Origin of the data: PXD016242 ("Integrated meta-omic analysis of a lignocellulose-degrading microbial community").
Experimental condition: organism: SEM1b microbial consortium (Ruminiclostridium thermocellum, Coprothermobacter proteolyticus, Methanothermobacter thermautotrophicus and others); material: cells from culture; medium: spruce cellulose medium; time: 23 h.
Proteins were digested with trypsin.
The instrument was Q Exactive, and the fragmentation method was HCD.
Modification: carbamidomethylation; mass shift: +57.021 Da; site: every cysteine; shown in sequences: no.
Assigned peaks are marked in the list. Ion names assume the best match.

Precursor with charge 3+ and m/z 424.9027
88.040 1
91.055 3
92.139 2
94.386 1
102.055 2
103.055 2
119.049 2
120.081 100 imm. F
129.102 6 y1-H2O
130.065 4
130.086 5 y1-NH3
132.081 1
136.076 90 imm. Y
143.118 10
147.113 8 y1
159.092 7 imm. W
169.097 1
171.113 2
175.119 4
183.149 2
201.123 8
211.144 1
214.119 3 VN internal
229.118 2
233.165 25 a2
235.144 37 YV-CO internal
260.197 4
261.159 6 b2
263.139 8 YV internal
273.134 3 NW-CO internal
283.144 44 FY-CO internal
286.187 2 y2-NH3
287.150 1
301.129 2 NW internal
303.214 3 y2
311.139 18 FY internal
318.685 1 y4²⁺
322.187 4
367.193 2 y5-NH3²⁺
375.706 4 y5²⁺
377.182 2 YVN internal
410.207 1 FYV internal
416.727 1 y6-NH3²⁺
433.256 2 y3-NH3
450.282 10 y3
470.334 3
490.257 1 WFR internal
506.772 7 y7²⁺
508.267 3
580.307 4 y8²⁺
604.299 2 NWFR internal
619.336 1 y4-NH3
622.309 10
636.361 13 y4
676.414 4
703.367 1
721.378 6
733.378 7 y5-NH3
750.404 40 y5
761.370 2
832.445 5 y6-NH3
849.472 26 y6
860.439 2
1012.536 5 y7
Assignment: IFYVNWFRK - 99%
PTMs: none; Elemental formula: C65H89N15O12; Mass error: +3.7 ppm; Intensity explained: 85%; Bonds covered: 8 of 8